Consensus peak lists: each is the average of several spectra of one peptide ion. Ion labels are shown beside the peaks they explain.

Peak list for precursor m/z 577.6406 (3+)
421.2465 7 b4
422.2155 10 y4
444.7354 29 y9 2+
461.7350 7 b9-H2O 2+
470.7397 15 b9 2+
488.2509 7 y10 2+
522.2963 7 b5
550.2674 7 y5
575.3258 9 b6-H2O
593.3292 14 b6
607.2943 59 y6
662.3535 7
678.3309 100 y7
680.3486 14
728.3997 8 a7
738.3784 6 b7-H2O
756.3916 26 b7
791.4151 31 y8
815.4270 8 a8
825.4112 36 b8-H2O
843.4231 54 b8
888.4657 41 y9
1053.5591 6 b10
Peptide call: GIHLTAYSPLAGQSTSK (prob. 99%)
Elemental formula: C76H123N21O25
Monoisotopic mass: 1729.8999 Da

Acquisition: The sample derives from Zea mays. Fragmentation technique: CID.